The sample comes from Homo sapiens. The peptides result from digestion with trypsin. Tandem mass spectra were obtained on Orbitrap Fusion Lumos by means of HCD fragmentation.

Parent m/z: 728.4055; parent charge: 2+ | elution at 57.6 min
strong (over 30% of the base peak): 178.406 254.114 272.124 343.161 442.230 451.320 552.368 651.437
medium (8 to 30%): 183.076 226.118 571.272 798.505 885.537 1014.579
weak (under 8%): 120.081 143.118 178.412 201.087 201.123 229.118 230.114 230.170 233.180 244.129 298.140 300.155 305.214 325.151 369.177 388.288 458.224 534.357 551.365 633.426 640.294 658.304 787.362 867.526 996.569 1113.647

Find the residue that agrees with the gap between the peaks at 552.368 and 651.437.
A difference of 99.069 is observed; it matches valine (V), residue mass 99.068.

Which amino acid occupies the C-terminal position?
Lysine (K).

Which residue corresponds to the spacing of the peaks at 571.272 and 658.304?
Between the peaks lies a gap of 87.032, matching serine (S), for which the residue mass is 87.032.

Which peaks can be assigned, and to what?
| m/z | ion |
|---|---|
| 451.320 | y_1+ |
| 552.368 | y_2+ |
| 651.437 | y_3+ |
| 798.505 | y_4+ |
| 885.537 | y_5+ |
| 1014.579 | y_6+ |
| 1113.647 | y_7+ |
| 201.087 | b_2+ |
| 272.124 | b_3+ |
| 343.161 | b_4+ |
| 442.230 | b_5+ |
| 571.272 | b_6+ |
| 658.304 | b_7+ |
| 534.357 | y_2-H2O+ |
| 633.426 | y_3-H2O+ |
| 867.526 | y_5-H2O+ |
| 996.569 | y_6-H2O+ |
| 183.076 | b_2-H2O+ |
| 254.114 | b_3-H2O+ |
| 325.151 | b_4-H2O+ |
| 640.294 | b_7-H2O+ |
| 787.362 | b_8-H2O+ |
| 244.129 | a_3+ |
| 201.123 | VT internal |
| 229.118 | VE internal |
| 230.114 | SAA internal |
| 300.155 | AVE internal |
| 120.081 | immonium F |
| 305.214 | whole tag |

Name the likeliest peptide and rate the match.
1. (ac)-ASAAVESFVTK(tmtpro) [0.99]

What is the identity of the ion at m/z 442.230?
mz=442.230; ion=b_5+; description=the first 5 residues (ASAAV), charge 1+

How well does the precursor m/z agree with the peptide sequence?
We calculate m/z 728.4044, so the error is +1.6 ppm.

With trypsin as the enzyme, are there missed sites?
Missed sites: 0.